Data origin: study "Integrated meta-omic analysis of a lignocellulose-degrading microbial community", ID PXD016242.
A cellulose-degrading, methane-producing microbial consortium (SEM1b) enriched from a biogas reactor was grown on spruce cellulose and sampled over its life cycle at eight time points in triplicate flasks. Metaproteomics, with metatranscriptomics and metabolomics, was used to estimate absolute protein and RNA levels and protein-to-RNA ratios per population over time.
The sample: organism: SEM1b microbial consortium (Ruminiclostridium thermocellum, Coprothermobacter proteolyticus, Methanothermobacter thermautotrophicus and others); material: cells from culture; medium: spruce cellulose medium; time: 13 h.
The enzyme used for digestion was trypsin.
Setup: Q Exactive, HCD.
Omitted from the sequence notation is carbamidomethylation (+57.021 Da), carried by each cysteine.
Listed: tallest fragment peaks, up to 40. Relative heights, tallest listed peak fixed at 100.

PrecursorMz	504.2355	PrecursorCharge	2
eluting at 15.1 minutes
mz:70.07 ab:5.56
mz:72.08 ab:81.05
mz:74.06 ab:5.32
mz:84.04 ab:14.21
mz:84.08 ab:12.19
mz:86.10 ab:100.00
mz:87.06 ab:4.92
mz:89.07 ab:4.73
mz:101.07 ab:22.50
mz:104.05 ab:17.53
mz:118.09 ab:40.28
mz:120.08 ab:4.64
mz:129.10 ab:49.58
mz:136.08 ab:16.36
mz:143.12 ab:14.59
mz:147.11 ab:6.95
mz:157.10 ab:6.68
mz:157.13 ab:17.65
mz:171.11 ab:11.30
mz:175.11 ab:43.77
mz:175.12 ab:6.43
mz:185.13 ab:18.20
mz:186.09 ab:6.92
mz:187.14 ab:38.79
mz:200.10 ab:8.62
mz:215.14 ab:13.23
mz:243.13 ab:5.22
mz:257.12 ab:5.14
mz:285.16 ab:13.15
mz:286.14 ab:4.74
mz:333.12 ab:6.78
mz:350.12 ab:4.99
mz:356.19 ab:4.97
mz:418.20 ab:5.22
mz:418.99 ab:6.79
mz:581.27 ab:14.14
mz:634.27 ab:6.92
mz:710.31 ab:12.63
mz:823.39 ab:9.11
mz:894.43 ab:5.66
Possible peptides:
1. VANAMM(ox)AQGV (weak, 50%)
2. VANAM(ox)MAQGV (weak, 45%)
Protein: Glutamate dehydrogenase (Cthe_0374, A3DCD3)
Organism: Acetivibrio thermocellus
Measured neutral mass: 1006.456 Da
Fragment ions (best match):
mz,ion
72.08,Imm-V
84.04,Imm-Q-NH3
87.06,Imm-N
101.07,Imm-Q
104.05,Imm-M
118.09,y1
143.12,a2
157.10,y2-H2O
171.11,b2
175.11,y2
257.12,ANA internal
285.16,b3
286.14,y3-NH3
350.12,AMM(ox) internal
356.19,b4
634.27,b6